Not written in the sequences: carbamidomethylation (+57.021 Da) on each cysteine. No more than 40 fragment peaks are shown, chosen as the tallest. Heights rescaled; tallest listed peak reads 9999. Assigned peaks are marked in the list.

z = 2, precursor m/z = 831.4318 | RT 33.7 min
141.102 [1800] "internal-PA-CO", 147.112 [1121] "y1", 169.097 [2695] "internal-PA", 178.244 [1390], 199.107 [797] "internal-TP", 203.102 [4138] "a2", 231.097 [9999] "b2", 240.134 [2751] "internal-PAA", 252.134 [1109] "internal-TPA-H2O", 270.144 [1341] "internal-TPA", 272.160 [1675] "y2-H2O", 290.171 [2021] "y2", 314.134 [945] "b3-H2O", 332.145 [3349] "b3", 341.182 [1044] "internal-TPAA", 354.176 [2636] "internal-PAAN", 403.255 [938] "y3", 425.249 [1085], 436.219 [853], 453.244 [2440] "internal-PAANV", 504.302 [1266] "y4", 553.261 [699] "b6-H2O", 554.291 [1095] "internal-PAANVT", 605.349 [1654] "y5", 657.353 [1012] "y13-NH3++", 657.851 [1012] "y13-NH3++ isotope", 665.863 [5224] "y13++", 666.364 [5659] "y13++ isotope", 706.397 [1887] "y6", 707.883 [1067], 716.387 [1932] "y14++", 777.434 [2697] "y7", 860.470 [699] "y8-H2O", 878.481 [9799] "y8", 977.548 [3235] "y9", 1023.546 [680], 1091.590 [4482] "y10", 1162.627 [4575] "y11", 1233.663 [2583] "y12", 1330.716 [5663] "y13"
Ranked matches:
  TETPAANVTATTTIE[+14.0157]K, probability 90%
PTMs: methylation on E15
Formula: C70H120N18O28
Monoisotopic mass: 1660.8519 Da
Mass error: -1.7 ppm
Explained intensity: 95%
Residues whose order the peaks leave open: T1-E2

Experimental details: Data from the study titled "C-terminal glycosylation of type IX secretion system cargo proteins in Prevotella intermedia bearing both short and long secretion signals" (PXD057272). The analysed material came from Prevotella intermedia ATCC 25611 = DSM 20706. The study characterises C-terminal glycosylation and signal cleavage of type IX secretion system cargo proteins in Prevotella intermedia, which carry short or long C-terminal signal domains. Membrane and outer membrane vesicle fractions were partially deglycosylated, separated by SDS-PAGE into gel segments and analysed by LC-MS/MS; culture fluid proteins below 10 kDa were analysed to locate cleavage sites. Conditions of this sample: strain: ATCC 25611; medium: brain-heart infusion and tryptic soy broth with hemin, vitamin K and cysteine; time: 24 h growth. The digestion used trypsin. Acquired on Orbitrap Fusion Lumos with HCD.